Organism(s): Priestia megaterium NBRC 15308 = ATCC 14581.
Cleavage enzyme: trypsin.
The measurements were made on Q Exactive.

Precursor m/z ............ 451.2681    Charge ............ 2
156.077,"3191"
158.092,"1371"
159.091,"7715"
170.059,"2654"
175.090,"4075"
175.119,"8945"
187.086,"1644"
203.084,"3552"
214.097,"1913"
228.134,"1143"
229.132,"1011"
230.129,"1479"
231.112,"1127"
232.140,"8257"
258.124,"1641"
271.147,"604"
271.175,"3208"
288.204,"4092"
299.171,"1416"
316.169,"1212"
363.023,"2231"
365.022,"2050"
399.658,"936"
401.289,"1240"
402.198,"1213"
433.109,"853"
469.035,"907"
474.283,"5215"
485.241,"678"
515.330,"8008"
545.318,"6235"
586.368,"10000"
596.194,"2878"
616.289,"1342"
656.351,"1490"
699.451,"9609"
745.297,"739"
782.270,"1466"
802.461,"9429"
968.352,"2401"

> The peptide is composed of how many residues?
Residue count: 8.

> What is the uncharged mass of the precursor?
900.522 Da, from (m/z − 1.00728) × 2.

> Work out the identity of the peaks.
| m/z | ion |
|---|---|
| 175.119 | y1 |
| 288.204 | y2 |
| 401.289 | y3 |
| 515.330 | y4 |
| 586.368 | y5 |
| 699.451 | y6 |
| 802.461 | y7 |
| 203.084 | b2 |
| 316.169 | b3 |
| 158.092 | y1-17 |
| 271.175 | y2-17 |
| 175.090 | a2 |
| 228.134 | int(NI) |
| 299.171 | int(LAN) |

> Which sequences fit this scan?
VCLANIIR (confidence 0.99)

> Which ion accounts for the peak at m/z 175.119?
m/z 175.119 is labelled y1, which refers to the last residue (R), charge 1+.

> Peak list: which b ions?
b2 and b3.

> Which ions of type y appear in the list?
y1, y2, y3, y4, y5, y6 and y7.

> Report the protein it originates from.
Fructose-1,6-bisphosphatase class 3 (fbp, A0A0B6ATN9), residues 239 to 246.